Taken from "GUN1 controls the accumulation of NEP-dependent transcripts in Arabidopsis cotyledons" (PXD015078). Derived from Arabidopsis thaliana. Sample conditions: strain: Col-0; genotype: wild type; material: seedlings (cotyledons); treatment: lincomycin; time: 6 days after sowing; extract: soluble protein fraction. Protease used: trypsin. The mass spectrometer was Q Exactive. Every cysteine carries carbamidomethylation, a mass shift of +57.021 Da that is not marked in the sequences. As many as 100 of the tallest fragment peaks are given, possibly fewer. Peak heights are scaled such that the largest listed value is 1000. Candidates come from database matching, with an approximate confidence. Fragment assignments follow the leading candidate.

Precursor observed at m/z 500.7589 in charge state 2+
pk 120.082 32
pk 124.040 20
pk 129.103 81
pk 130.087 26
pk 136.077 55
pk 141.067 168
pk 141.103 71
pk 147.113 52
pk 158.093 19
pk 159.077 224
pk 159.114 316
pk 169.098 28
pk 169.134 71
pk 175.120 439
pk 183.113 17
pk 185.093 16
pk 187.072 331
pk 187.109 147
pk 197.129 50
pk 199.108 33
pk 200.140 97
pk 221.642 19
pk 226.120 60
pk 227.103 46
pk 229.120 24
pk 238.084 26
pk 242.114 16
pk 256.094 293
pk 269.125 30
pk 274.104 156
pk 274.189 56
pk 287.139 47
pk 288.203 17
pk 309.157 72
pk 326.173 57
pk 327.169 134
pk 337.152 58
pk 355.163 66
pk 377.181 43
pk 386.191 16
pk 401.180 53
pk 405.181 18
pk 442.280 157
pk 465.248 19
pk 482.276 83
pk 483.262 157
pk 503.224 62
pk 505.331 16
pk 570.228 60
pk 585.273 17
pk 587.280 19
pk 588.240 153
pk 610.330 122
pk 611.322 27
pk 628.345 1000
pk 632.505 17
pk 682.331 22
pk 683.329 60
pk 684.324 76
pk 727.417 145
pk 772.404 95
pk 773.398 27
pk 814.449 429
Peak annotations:
141.10: internal PA-CO
158.09: y1-NH3
159.08: a2
159.11: internal SV-CO
169.10: internal PA
175.12: y1
187.07: b2
187.11: internal SV
226.12: internal GPA
229.12: internal VE
256.09: b3-H2O
274.10: b3
274.19: y2
355.16: b4-H2O
442.28: y4
482.28: y5-NH3
610.33: y6-H2O
611.32: y6-NH3
628.35: y6
727.42: y7
814.45: y8
Rank 1: GESVEGPAVR, probability 0.99
PTMs: none | Elemental formula: C41H69N13O16 | Calculated monoisotopic mass: 999.4985 Da | Share of listed intensity explained: 66% | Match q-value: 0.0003